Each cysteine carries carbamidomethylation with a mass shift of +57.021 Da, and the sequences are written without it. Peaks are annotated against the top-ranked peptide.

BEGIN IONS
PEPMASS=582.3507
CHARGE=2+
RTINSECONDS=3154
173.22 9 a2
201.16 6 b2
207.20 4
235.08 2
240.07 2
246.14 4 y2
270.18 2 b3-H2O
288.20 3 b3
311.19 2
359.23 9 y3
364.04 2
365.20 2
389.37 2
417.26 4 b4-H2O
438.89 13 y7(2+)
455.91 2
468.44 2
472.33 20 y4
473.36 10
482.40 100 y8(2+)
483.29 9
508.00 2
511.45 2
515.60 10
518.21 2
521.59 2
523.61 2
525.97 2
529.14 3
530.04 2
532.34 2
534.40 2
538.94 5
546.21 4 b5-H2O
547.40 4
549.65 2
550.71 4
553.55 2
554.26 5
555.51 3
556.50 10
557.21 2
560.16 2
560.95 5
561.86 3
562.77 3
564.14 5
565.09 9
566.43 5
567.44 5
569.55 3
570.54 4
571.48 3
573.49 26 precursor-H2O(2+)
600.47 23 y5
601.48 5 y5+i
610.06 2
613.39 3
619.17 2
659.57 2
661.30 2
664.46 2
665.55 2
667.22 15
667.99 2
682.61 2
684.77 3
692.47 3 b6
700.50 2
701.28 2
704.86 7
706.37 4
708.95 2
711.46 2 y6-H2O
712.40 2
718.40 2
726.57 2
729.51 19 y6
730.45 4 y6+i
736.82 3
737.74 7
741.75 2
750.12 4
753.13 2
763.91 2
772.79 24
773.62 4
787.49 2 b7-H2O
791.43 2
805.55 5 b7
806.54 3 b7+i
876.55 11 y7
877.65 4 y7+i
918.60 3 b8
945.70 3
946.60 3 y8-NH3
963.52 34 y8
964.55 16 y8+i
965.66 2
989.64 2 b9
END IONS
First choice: SISFEKLIAR [firm]
Elemental formula: C53H90N14O15
Calculated mass: 1162.6710 Da
Explained intensity: 56%
Bond coverage: 8 of 9
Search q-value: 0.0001
Observed mass: 1162.687 Da

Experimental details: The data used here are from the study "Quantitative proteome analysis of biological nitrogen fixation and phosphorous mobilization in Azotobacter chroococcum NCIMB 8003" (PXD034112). Experimental condition: organism: Azotobacter chroococcum; strain: NCIMB 8003; material: cells. The digest was prepared with trypsin. Fragment spectra were generated by CID and measured on Orbitrap Fusion. Fragment m/z values are accurate only to about 0.5.